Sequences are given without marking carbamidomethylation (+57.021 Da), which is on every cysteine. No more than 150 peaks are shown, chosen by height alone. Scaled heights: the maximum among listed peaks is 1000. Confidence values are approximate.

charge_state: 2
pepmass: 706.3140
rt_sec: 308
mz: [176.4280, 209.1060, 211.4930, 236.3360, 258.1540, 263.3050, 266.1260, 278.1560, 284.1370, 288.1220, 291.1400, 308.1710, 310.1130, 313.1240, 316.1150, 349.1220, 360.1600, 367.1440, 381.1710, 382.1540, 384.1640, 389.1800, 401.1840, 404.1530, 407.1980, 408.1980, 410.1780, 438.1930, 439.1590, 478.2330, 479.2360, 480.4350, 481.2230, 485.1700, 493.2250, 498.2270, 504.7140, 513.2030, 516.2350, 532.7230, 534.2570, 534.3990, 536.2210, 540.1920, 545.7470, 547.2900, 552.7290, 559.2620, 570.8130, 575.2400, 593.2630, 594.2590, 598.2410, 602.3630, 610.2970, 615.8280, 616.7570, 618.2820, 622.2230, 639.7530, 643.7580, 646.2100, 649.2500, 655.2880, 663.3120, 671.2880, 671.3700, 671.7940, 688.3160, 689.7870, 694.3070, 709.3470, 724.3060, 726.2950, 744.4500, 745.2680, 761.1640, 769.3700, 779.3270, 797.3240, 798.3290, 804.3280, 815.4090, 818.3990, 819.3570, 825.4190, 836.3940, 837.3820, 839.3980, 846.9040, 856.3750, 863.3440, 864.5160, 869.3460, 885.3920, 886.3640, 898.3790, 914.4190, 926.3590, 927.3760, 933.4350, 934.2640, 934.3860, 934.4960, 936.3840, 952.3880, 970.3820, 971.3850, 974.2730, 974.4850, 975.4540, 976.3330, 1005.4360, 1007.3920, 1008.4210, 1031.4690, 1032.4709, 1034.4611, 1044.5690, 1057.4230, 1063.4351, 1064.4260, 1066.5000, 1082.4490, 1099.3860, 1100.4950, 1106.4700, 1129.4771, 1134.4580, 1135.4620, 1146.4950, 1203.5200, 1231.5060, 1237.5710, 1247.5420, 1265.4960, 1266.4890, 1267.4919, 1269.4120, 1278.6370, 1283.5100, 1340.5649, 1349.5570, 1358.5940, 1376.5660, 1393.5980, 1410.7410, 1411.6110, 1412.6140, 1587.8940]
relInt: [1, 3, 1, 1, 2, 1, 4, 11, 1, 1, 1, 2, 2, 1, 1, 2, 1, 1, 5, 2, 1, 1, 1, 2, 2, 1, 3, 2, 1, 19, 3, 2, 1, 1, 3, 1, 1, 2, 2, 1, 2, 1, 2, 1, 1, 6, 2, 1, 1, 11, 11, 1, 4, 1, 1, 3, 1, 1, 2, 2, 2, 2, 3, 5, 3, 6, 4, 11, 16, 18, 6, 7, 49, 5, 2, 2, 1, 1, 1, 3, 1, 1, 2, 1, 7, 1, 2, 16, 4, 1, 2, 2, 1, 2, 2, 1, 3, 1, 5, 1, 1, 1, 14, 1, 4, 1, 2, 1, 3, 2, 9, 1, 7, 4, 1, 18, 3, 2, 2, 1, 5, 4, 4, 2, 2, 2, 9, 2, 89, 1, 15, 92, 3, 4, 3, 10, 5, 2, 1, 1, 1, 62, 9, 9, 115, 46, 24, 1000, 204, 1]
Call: AHGN[Deamidated]GHIMDAEMK
Posterior probability: 99%
Modifications: deamidation on N4
Theoretical neutral mass: 1410.6020 Da
Precursor mass error: +8.1 ppm
Share of listed intensity explained: 79%
Cleavages seen: 11 of 12
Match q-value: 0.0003
Observed mass: 1410.613 Da
Residues the ladder does not order: G5-H6
Ions assigned: b2 = 209.1060 | b3 = 266.1260 | y2 = 278.1560 | b6++ = 288.1220 | int GHI = 308.1710 | int HGN[Deamidated] = 310.1130 | int DAE = 316.1150 | int IMD = 360.1600 | y3-H2O = 389.1800 | b8-H2O++ = 401.1840 | y3 = 407.1980 | y3 M+1 = 408.1980 | b8++ = 410.1780 | y4 = 478.2330 | y4 M+1 = 479.2360 | y9++ = 516.2350 | b6 = 575.2400 | y5 = 593.2630 | b7-NH3 = 671.2880 | b7 = 688.3160 | y6 = 724.3060 | b8 = 819.3570 | y7 = 837.3820 | b9 = 934.3860 | b10 = 1005.4360 | y9 = 1031.4690 | y9 M+1 = 1032.4709 | a11 = 1106.4700 | y10-NH3 = 1129.4771 | b11 = 1134.4580 | b11 M+1 = 1135.4620 | y10 = 1146.4950 | y11 = 1203.5200 | b12 = 1265.4960 | b12 M+1 = 1266.4890 | b12 M+2 = 1267.4919 | y12 = 1340.5649 | prec = 1411.6110 | prec M+1 = 1412.6140

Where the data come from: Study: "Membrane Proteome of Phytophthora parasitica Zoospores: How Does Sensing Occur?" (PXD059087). Species: Phytophthora nicotianae. Recorded for this sample: material: zoospore flagella membrane fraction; time: zoospore stage; medium: V8 liquid medium, then 2% water agar for 7 days, zoospores released in water; extract: membrane-enriched (Mem-PER), SDS-PAGE gel band in-gel tryptic digest. The digesting enzyme was trypsin. Tandem mass spectra were obtained on timsTOF Pro.